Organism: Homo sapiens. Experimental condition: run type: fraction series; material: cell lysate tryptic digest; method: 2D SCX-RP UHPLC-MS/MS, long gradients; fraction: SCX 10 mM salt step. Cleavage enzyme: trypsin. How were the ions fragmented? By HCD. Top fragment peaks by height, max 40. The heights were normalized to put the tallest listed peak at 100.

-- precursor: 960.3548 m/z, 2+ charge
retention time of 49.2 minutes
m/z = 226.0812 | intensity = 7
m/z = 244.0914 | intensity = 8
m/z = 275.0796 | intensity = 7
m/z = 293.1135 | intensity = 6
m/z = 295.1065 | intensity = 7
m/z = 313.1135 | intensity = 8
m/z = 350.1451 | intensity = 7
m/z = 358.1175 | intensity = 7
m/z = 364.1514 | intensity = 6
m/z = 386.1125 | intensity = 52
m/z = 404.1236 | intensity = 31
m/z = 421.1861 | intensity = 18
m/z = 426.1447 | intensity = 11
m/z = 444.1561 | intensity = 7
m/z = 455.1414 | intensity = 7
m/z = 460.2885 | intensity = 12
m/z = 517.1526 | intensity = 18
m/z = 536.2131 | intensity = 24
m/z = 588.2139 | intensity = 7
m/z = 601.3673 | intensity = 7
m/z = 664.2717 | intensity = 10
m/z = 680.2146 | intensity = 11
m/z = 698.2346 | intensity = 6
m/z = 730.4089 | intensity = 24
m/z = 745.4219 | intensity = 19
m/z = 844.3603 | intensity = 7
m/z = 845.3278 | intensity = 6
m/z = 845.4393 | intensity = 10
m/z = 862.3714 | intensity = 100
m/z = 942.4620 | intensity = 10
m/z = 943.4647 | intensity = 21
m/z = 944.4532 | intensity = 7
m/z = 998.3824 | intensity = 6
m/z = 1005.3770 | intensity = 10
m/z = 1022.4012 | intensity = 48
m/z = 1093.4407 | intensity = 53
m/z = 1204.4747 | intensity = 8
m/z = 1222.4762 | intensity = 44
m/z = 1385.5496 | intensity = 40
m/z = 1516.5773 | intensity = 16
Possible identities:
1. ENC(+57.02)MYQ(+0.98)AC(+57.02)PTQDC(+57.02)NK (prob. 99%)
Modifications: carbamidomethylation on C3, deamidation on Q6, carbamidomethylation on C8 and carbamidomethylation on C13
Calculated mass: 1918.6954 Da
Mass error: -0.2 ppm
Share of listed intensity explained: 75%
Protein: Replication protein A 70 kDa DNA-binding subunit (RPA1, P27694)
Protein positions: 474-488
Protein's organism: Homo sapiens
Neutral mass: 1918.695 Da
Residues whose order the peaks leave open: E1-N2, P9-T10, C13-K15
Ions assigned: 421.19 y_3 +C(+57.02)NK, 536.21 y_4 +D, 664.27 y_5 +Q, 862.37 y_7 +PT, 1022.40 y_8 +C(+57.02), 1093.44 y_9 +A, 1222.48 y_10 +Q(+0.98), 1385.55 y_11 +Y, 1516.58 y_12 +M, 244.09 b_2 +EN, 404.12 b_3 +C(+57.02), 844.36 y_7-H2O, 1005.38 y_8-NH3, 1204.47 y_10-H2O, 226.08 b_2-H2O, 386.11 b_3-H2O, 517.15 b_4-H2O, 680.21 b_5-H2O, 275.08 internal NC(+57.02), 293.11 internal YQ(+0.98), 364.15 internal YQ(+0.98)A, 455.14 internal C(+57.02)MY